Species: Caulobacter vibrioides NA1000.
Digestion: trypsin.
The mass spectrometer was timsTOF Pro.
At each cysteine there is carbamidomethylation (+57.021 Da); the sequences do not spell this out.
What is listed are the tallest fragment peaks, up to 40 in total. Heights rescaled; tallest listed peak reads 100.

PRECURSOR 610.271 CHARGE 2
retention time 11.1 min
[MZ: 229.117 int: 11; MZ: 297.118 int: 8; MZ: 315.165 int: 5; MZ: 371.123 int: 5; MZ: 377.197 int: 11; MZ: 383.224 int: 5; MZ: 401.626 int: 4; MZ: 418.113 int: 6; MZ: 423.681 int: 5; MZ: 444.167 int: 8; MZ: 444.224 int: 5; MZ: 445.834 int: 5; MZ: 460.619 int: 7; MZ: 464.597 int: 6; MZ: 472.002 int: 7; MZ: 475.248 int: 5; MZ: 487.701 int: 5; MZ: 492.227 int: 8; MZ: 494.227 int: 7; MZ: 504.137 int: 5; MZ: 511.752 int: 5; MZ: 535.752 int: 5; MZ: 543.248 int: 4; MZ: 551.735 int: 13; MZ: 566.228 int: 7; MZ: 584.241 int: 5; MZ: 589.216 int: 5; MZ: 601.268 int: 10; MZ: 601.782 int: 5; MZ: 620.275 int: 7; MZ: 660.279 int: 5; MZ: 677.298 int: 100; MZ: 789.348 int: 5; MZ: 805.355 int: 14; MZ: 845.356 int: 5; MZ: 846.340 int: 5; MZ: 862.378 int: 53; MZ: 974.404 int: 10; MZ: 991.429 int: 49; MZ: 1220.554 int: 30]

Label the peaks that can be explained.
| m/z | ion |
|---|---|
| 677.30 | y6 |
| 862.38 | y8 |
| 991.43 | y9 |
| 805.36 | y7 |
| 551.74 | y10-H2O++ |
| 377.20 | y3 |
| 229.12 | b2 |
| 974.40 | y9-NH3 |
| 601.27 | prec-H2O++ |
| 492.23 | y4 |
| 444.17 | int(EEGQ) |
| 620.28 | y5 |
| 660.28 | y6-NH3 |
| 487.70 | y9-NH3++ |
| 845.36 | y8-NH3 |
| 543.25 | b5 |

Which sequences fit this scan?
VEEGQGQDAMR
Probability correct: 0.99